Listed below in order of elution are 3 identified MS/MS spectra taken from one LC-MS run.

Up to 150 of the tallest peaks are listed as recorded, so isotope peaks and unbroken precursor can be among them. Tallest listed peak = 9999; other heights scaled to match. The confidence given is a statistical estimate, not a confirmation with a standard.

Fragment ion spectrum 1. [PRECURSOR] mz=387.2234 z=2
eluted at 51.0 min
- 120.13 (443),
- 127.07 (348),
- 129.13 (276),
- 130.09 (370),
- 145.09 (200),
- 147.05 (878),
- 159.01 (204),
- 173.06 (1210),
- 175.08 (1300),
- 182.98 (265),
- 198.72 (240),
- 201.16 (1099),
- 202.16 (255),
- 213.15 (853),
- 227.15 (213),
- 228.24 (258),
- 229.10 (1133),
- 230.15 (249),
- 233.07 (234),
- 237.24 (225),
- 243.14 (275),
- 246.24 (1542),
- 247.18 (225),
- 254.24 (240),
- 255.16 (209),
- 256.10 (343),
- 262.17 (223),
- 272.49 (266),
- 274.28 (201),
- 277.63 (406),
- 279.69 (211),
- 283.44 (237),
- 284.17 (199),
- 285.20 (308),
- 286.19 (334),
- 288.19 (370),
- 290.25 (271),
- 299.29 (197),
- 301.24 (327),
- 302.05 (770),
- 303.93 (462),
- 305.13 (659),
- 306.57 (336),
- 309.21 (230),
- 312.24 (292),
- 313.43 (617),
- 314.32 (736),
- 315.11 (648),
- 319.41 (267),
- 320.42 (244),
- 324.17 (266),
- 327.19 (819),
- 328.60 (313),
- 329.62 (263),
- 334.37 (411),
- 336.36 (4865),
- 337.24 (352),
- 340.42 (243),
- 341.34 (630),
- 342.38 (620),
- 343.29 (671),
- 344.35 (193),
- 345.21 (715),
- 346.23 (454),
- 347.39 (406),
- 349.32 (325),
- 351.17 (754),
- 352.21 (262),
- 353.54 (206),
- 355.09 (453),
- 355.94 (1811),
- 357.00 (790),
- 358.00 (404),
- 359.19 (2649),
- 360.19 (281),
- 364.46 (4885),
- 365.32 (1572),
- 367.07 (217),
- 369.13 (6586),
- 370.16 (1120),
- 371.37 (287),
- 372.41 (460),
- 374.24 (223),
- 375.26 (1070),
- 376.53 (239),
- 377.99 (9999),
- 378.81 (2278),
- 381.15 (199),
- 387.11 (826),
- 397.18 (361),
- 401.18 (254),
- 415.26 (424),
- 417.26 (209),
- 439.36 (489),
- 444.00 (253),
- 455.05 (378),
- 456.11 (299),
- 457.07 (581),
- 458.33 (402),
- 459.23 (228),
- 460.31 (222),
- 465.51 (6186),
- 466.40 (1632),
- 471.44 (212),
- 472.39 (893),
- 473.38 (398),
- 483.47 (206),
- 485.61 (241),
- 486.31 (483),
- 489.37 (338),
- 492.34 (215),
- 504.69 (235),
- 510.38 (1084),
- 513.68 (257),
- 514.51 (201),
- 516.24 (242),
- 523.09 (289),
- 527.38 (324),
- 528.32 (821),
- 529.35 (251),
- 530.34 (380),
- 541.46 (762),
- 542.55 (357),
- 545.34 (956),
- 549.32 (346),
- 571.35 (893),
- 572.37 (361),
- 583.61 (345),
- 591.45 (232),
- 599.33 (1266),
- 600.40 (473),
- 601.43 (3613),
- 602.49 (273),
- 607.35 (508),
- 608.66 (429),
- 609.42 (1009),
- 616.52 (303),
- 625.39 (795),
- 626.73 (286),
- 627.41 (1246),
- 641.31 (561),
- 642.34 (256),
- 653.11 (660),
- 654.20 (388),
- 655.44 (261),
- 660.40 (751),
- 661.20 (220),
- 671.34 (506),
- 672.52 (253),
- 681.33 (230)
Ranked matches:
1. GDELIVK (98%)
Fragment annotation:
* 147.05 = y1+
* 246.24 = y2+
* 472.39 = y4+
* 601.43 = y5+
* 173.06 = b2+
* 415.26 = b4+
* 528.32 = b5+
* 627.41 = b6+
* 284.17 = b3-H2O+
* 510.38 = b5-H2O+
* 609.42 = b6-H2O+
* 145.09 = a2+
* 599.33 = a6+
* 359.19 = y3+ or y6++
* 377.99 = p-H2O++
* 529.35 = b5+ M+1
* 602.49 = y5+ M+1

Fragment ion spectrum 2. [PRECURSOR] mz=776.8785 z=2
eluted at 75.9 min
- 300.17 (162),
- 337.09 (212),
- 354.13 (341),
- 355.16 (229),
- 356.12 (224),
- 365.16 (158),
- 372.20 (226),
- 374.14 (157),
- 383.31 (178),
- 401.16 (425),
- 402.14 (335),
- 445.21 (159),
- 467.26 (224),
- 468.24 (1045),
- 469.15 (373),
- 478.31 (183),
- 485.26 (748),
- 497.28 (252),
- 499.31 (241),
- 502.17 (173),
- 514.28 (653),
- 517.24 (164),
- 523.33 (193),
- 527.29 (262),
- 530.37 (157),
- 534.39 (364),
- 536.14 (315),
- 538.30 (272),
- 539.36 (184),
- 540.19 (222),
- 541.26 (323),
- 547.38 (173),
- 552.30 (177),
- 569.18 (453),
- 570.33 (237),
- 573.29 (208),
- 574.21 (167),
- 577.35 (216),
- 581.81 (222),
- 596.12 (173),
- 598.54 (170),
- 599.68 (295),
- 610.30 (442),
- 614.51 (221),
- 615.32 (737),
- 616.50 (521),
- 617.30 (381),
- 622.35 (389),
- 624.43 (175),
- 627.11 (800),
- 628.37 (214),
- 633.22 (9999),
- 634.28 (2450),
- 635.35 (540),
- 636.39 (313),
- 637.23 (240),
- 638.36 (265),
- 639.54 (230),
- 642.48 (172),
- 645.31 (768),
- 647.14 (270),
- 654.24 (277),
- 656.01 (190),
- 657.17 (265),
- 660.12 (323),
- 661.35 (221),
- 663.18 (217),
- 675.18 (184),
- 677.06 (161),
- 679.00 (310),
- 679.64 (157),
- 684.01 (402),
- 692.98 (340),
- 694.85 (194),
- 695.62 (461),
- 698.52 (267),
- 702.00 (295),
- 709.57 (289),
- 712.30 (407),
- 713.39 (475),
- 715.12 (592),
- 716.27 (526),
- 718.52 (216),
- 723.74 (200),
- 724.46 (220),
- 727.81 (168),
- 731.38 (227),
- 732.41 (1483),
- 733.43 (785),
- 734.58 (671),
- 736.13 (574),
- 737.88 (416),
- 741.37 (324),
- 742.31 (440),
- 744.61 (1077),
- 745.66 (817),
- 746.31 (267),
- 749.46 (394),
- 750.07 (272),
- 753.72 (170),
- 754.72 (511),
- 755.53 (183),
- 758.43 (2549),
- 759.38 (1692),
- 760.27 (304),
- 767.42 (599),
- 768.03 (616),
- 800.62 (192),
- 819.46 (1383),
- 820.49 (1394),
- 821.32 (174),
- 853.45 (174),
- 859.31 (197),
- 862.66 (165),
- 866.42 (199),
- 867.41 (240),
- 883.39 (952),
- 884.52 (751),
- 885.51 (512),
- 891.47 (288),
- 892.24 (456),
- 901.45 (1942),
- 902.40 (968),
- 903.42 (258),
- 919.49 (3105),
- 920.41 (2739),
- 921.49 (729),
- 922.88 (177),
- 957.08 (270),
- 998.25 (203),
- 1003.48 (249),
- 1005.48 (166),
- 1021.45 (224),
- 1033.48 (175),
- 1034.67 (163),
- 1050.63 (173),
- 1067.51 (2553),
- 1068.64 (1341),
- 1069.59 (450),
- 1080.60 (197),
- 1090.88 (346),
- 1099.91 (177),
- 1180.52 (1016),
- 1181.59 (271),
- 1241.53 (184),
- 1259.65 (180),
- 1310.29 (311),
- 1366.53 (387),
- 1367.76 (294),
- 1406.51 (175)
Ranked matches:
1. GQGEIFTSVPNQM[Oxidation]K picked at isotope +1 (99%)
Fragment annotation:
* 633.22 = y5+
* 732.41 = y6+
* 819.46 = y7+
* 1067.51 = y9+
* 1180.52 = y10+
* 372.20 = b4+
* 485.26 = b5+
* 733.43 = b7+
* 820.49 = b8+
* 919.49 = b9+
* 354.13 = b4-H2O+
* 467.26 = b5-H2O+
* 468.24 = b5-NH3+
* 901.45 = b9-H2O+
* 469.15 = b5-NH3+ M+1
* 634.28 = y5+ M+1
* 821.32 = b8+ M+1
* 1068.64 = y9+ M+1
* 1181.59 = y10+ M+1

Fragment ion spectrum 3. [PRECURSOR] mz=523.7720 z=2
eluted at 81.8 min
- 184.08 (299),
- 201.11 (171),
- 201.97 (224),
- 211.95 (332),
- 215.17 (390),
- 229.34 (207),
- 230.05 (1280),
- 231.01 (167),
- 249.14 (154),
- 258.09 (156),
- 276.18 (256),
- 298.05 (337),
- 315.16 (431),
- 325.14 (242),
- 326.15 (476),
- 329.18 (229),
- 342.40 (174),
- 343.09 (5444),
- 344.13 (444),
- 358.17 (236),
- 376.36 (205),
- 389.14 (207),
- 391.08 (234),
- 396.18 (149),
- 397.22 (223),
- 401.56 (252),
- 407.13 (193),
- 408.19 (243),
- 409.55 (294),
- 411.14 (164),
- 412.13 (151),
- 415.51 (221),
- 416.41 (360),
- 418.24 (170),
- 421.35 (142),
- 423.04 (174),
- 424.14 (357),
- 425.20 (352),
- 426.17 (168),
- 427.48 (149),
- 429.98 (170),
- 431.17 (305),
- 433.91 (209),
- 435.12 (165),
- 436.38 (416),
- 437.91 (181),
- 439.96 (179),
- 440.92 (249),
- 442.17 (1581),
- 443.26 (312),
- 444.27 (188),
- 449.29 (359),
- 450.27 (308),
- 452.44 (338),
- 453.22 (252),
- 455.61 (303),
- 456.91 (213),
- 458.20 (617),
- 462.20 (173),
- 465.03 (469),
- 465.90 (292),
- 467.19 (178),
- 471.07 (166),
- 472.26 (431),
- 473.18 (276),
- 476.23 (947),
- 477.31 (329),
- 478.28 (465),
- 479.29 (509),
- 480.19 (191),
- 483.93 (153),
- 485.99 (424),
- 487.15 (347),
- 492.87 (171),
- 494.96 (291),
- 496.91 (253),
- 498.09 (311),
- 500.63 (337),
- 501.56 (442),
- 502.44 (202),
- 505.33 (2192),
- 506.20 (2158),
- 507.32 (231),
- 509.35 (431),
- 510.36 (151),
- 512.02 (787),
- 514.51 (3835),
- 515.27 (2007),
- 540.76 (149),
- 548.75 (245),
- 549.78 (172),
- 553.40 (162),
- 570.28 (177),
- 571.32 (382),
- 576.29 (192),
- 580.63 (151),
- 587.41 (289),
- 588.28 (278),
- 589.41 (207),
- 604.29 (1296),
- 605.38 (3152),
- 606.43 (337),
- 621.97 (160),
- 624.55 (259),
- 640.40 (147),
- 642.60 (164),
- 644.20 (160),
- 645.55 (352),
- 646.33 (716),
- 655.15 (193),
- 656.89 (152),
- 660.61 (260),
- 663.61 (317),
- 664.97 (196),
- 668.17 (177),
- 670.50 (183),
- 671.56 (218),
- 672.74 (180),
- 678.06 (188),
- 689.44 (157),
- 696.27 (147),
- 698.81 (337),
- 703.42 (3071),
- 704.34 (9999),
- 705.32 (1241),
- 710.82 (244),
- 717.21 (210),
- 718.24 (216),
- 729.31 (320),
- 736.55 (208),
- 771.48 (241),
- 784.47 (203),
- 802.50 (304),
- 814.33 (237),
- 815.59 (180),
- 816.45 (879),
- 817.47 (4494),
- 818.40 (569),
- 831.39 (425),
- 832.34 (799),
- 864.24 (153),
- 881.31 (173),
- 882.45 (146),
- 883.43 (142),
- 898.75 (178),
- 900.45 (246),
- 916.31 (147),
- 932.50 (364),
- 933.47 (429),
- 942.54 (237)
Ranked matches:
1. NDIVQ[Deamidated]SLEK (99%)
Fragment annotation:
* 276.18 = y2+
* 389.14 = y3+
* 476.23 = y4+
* 605.38 = y5+
* 704.34 = y6+
* 817.47 = y7+
* 932.50 = y8+
* 230.05 = b2+
* 343.09 = b3+
* 442.17 = b4+
* 571.32 = b5+
* 900.45 = b8+
* 325.14 = b3-H2O+
* 326.15 = b3-NH3+
* 424.14 = b4-H2O+
* 315.16 = a3+
* 514.51 = p-H2O++
* 443.26 = b4+ M+1
* 477.31 = y4+ M+1
* 606.43 = y5+ M+1
* 705.32 = y6+ M+1
* 818.40 = y7+ M+1

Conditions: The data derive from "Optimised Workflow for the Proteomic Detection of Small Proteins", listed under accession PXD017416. Recorded for this sample: organism: Bacillus subtilis; strain: 168 trp+; material: cells; extract: Arg-C digest; method: LTQ Orbitrap Elite, CID. Fragmentation method: CID. MS2 resolution: low (0.5 m/z tolerance).